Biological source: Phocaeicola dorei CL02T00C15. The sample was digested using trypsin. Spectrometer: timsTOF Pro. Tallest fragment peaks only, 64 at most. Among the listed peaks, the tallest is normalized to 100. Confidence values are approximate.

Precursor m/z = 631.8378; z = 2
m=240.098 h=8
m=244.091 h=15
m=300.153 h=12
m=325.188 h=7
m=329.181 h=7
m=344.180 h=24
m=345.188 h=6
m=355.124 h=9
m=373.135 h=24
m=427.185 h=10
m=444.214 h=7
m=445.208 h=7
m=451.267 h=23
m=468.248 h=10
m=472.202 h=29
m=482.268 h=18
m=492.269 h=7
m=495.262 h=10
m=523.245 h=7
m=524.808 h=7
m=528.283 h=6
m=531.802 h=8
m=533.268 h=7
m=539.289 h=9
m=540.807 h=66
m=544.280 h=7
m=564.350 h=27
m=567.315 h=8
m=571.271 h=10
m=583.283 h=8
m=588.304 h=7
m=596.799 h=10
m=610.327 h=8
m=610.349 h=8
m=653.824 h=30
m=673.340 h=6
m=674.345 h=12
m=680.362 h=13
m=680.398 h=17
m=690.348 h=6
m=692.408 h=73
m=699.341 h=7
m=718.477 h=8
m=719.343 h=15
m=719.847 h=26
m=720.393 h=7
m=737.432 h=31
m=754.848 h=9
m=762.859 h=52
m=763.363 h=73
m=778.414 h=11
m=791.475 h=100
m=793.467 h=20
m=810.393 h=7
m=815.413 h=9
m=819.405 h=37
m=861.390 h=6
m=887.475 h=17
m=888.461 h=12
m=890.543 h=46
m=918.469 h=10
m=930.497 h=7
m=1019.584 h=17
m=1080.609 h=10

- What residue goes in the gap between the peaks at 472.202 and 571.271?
  A residue mass of 99.068, that of valine (V), matches the observed gap of 99.069.

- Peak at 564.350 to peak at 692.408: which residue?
  The step is 128.058; glutamine (Q) has residue mass 128.059 and matches it.

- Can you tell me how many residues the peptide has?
  11 residues long.

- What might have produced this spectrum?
  DGAEVVQLYIR
Probability: 0.99

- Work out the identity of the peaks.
  y3 at 451.27, y4 at 564.35, y5 at 692.41, y6 at 791.48, y7 at 890.54, y8 at 1019.58, b3 at 244.09, b4 at 373.14, b5 at 472.20, b6 at 571.27, b4-H2O at 355.12, internal-AEV at 300.15

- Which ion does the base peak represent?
  You are looking at y6 at m/z 791.475, which corresponds to the last 6 residues (VQLYIR), charge 1+.

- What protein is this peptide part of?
  Periplasmic beta-glucosidase (bglX, A0AAE4S2B4), residues 695 to 705.

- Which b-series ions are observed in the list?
  b3, b4, b5 and b6.